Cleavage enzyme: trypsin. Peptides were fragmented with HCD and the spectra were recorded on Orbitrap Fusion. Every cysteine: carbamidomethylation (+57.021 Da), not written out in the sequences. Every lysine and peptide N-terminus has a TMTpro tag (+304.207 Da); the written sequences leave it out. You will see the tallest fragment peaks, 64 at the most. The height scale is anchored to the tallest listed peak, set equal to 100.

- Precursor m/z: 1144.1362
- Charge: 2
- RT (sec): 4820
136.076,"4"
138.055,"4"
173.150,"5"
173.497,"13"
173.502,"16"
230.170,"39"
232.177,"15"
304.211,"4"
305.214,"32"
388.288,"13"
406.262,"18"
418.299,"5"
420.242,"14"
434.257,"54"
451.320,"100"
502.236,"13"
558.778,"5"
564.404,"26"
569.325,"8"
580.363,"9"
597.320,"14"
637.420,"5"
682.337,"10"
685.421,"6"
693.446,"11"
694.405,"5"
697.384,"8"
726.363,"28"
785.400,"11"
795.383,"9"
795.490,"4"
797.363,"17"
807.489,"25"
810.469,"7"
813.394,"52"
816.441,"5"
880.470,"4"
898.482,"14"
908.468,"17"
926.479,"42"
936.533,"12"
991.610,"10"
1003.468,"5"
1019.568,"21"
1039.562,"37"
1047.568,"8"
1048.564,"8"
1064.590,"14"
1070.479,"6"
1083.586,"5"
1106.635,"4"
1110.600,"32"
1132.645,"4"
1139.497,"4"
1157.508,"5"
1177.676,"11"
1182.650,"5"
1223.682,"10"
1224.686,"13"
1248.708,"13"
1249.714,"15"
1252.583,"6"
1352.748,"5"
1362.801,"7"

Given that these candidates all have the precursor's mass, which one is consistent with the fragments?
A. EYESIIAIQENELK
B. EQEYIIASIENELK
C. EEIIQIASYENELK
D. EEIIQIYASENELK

A (EYESIIAIQENELK).

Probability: 99%
Fragment annotation:
| m/z | ion |
|---|---|
| 451.320 | y1 |
| 564.404 | y2 |
| 693.446 | y3 |
| 807.489 | y4 |
| 936.533 | y5 |
| 1064.590 | y6 |
| 1177.676 | y7 |
| 1248.708 | y8 |
| 434.257 | b1 |
| 597.320 | b2 |
| 726.363 | b3 |
| 813.394 | b4 |
| 926.479 | b5 |
| 1039.562 | b6 |
| 1110.600 | b7 |
| 1223.682 | b8 |
| 1047.568 | y6-NH3 |
| 795.383 | b4-H2O |
| 908.468 | b5-H2O |
| 406.262 | a1 |
| 569.325 | a2 |
| 785.400 | a4 |
| 898.482 | a5 |
| 136.076 | immonium Y |
| 305.214 | intact tag |
| 1048.564 | y6-NH3 M+1 |
| 1224.686 | b8 M+1 |
| 1249.714 | y8 M+1 |